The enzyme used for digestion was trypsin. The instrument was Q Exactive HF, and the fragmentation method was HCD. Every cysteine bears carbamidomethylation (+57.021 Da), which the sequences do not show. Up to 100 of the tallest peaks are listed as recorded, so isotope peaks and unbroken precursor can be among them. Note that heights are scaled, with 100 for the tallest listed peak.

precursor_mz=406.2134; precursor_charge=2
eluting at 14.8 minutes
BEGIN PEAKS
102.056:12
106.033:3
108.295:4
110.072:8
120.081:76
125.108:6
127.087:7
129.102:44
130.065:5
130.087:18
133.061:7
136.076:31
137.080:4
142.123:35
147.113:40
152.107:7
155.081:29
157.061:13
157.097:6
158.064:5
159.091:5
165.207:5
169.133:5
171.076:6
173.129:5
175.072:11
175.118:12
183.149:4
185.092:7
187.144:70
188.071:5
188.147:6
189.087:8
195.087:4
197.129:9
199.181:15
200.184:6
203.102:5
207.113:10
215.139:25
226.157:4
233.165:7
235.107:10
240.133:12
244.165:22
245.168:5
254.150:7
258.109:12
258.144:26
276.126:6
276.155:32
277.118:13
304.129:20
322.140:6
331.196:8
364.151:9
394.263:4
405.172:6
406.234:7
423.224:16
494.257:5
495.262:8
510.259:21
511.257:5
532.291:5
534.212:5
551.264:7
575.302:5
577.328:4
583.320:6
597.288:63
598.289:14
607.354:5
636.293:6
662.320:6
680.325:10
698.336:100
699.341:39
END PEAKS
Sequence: ITSSFEK
Reliability: almost certain
PTMs: none | Explained intensity: 65% | Bonds covered: 6 of 6 | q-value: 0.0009 | Measured neutral mass: 810.412 Da | Order not fixed by the main ion series: none
Fragment matches: y1 at 147.11; y2 at 276.16; y3 at 423.22; y4 at 510.26; y5 at 597.29; y6 at 698.34; b2 at 215.14; y1-H2O at 129.10; y1-NH3 at 130.09; y2-H2O at 258.14; y6-H2O at 680.33; b2-H2O at 197.13; a2 at 187.14; SS-H2O internal at 157.06; TS-H2O internal at 171.08; SS internal at 175.07; TS internal at 189.09; SF-CO internal at 207.11; SF internal at 235.11; FE internal at 277.12; SSF-H2O internal at 304.13; SSF internal at 322.14; SFE internal at 364.15; E immonium at 102.06; F immonium at 120.08; a2 13C at 188.15; y4 13C at 511.26; y5 13C at 598.29; y6 13C at 699.34